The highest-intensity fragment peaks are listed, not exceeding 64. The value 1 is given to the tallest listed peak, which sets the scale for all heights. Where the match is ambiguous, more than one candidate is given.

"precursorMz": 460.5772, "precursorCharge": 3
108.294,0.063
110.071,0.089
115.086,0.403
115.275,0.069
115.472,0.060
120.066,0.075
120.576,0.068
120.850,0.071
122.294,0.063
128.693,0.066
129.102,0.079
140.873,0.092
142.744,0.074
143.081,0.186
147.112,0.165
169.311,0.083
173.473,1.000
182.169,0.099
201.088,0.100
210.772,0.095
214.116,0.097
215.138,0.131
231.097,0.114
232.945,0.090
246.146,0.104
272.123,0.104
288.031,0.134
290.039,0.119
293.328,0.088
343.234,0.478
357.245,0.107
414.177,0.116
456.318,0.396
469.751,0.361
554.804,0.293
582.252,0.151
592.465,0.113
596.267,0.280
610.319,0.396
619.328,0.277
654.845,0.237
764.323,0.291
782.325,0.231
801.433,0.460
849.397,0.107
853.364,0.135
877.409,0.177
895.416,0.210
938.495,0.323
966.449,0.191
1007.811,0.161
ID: AAEAVHTEDIPVK - 99%
Modified residues: none
Calculated monoisotopic mass: 1378.7092 Da
Intensity explained: 47%
Bonds covered: 8 of 12
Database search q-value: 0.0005
Protein match: Eukaryotic translation initiation factor 2 subunit alpha (tif211, B6K4R7)
Taxon: Schizosaccharomyces japonicus
Measured neutral mass: 1378.710 Da
Fragment annotation:
108.294,0.063 "none"
110.071,0.089 "H immonium"
115.086,0.403 "a2"
115.275,0.069 "none"
115.472,0.060 "none"
120.066,0.075 "none"
120.576,0.068 "none"
120.850,0.071 "none"
122.294,0.063 "none"
128.693,0.066 "none"
129.102,0.079 "y1-H2O"
140.873,0.092 "none"
142.744,0.074 "none"
143.081,0.186 "b2"
147.112,0.165 "y1"
169.311,0.083 "none"
173.473,1.000 "none"
182.169,0.099 "none"
201.088,0.100 "int. AE"
210.772,0.095 "none"
214.116,0.097 "none"
215.138,0.131 "none"
231.097,0.114 "int. TE"
232.945,0.090 "none"
246.146,0.104 "none"
272.123,0.104 "b3"
288.031,0.134 "none"
290.039,0.119 "none"
293.328,0.088 "none"
343.234,0.478 "y3"
357.245,0.107 "none"
414.177,0.116 "none"
456.318,0.396 "y4"
469.751,0.361 "y8++"
554.804,0.293 "y10++"
582.252,0.151 "none"
592.465,0.113 "none"
596.267,0.280 "none"
610.319,0.396 "y11-H2O++"
619.328,0.277 "y11++"
654.845,0.237 "y12++"
764.323,0.291 "none"
782.325,0.231 "none"
801.433,0.460 "y7"
849.397,0.107 "none"
853.364,0.135 "none"
877.409,0.177 "none"
895.416,0.210 "none"
938.495,0.323 "y8"
966.449,0.191 "none"
1007.811,0.161 "none"

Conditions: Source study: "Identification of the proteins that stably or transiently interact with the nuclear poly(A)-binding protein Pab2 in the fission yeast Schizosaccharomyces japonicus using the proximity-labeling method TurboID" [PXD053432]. Derived from Schizosaccharomyces japonicus. Sample conditions: material: vegetative cells; genotype: parental strain (untagged); treatment: no bait (parental control); extract: streptavidin enrichment of biotinylated proteins. Proteins were proteolysed with trypsin. Tandem mass spectra were obtained on Orbitrap Fusion by means of HCD fragmentation.